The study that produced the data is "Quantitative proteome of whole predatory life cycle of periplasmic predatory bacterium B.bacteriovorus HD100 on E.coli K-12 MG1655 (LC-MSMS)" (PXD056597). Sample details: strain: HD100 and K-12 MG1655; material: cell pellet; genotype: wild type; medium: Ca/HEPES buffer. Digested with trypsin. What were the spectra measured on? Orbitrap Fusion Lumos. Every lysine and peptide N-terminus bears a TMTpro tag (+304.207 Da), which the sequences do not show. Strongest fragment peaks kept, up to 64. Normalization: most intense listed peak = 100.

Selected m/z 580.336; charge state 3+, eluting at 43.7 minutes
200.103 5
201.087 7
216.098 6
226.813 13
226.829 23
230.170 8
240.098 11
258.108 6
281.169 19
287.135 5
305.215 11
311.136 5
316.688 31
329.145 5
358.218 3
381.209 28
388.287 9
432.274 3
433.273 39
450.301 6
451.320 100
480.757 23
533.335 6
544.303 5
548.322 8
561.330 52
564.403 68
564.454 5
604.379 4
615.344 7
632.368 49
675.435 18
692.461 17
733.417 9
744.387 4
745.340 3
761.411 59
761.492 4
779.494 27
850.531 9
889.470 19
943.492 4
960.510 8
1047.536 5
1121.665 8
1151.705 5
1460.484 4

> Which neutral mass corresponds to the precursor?
1737.986 Da, found by subtracting 1.00728 from the m/z and multiplying the difference by 3.

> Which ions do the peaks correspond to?
451.320	y1
564.403	y2
692.461	y3
779.494	y4
850.531	y5
433.273	b1
561.330	b2
632.368	b3
761.411	b4
889.470	b5
960.510	b6
1047.536	b7
675.435	y3-NH3
544.303	b2-NH3
615.344	b3-NH3
744.387	b4-NH3
533.335	a2
604.379	a3
733.417	a4
200.103	int(QA)
201.087	int(AE)
216.098	int(SQ)
240.098	int(EQ-H2O)
258.108	int(EQ)
287.135	int(QAS)
311.136	int(QAE-H2O)
329.145	int(QAE)
305.215	intact tag

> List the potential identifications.
QQAEQASQLK
ID confidence: 99%
Runners-up: nothing close

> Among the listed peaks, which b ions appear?
b1, b2, b3, b4, b5, b6 and b7.

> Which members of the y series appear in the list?
y1, y2, y3, y4 and y5.

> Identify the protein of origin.
histidine kinase (Bd0584, Q6MQ95), residues 289 to 298.